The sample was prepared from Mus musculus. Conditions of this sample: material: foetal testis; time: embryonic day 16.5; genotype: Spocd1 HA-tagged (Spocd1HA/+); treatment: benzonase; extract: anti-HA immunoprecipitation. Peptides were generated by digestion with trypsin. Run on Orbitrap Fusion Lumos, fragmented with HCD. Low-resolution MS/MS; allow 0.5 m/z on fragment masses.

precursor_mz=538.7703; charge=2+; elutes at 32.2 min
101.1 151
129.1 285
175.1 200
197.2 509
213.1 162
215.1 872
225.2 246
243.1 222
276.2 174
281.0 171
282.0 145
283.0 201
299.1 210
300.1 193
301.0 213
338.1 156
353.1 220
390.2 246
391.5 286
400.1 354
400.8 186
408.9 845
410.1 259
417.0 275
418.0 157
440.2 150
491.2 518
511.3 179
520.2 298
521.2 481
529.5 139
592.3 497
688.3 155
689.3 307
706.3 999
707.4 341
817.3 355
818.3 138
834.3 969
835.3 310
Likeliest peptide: EIQNTTNTR [very strong, 99%]
Mods: none | Mass error: +0.2 ppm | Bond coverage: 7 of 8 | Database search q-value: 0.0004 | Organism: Mus musculus | Precursor neutral mass: 1075.526 Da | Residues whose order the peaks leave open: E1-I2
Matched peaks:
175.1,y1
276.2,y2
390.2,y3
491.2,y4
592.3,y5
706.3,y6
834.3,y7
243.1,b2
688.3,y6-H2O
225.2,b2-H2O
353.1,b3-H2O
215.1,a2
707.4,y6 iso1
835.3,y7 iso1